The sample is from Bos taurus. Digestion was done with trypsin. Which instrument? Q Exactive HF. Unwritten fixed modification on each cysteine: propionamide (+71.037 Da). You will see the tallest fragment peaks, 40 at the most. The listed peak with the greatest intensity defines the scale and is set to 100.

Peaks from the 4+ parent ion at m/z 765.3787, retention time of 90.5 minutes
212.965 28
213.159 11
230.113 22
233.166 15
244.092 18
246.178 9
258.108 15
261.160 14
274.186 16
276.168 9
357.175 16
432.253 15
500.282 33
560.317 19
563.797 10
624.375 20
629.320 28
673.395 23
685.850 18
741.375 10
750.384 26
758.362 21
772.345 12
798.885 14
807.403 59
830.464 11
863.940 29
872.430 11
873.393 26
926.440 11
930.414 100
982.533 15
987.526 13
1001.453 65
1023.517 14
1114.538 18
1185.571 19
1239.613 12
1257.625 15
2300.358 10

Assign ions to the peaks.
274.19 is y2 +VR, 500.28 is y4 +PE, 629.32 is y5 +E, 758.36 is y6 +E, 873.39 is y7 +D, 930.41 is y8 +G, 1001.45 is y9 +A, 1114.54 is y10 +L, 1185.57 is y11 +A, 230.11 is b2 +TQ, 1023.52 is b9, 1257.63 is b11 +SF, 685.85 is b12++ +I, 750.38 is b13++ +E, 807.40 is b14++ +N, 863.94 is b15++ +L, 1239.61 is b11-H2O, 741.38 is b13-H2O++, 798.89 is b14-NH3++, 233.17 is int(FI-CO), 244.09 is int(EN), 261.16 is int(FI), 357.18 is int(IEN)

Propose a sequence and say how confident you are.
1. TQALMLHIDSFIENLFALAGDEEPEVR [90%]